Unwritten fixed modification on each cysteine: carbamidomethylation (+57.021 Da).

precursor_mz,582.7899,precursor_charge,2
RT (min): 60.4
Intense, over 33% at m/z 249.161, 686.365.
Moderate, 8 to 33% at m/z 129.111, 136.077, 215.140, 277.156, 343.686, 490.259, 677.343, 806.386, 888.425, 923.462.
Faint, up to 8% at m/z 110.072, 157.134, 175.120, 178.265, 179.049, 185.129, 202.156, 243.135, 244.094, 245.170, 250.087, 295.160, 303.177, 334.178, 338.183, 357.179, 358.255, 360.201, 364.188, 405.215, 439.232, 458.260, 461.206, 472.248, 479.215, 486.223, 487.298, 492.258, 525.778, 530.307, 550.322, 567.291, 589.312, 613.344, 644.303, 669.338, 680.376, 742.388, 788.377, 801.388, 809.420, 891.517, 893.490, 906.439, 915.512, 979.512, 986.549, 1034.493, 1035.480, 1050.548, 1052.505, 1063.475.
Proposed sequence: YISDPPPGYR (99%)
Error: +3.5 ppm | Share of listed intensity explained: 52% | From protein: Hypothetical conserved protein (RHE_CH00833, Q2KBZ2) | Location: 160-169 | Species: Rhizobium etli | Precursor neutral mass: 1163.565 Da | Stretches of unproven order: Y1-I2, P7-G8
Fragment assignments: 175.120 = y1, 338.183 = y2, 492.258 = y4, 589.312 = y5, 295.160 = y5^2, 686.365 = y6, 343.686 = y6^2, 801.388 = y7, 888.425 = y8, 277.156 = b2, 364.188 = b3, 479.215 = b4, 669.338 = y6-NH3, 461.206 = b4-H2O, 249.161 = a2, 136.077 = Y immonium

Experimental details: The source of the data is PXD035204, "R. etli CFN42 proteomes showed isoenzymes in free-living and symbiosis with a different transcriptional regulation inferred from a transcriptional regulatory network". Source species: Rhizobium etli CFN 42. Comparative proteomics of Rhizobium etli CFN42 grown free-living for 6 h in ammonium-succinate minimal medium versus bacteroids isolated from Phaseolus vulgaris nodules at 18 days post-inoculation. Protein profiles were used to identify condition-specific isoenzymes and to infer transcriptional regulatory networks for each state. Recorded for this sample: strain: CFN42; material: bacteroids from root nodules; setting: symbiosis with Phaseolus vulgaris; time: 18 days post-inoculation. The proteins were cleaved with trypsin. The measurements used LTQ as the mass spectrometer and HCD for fragmentation.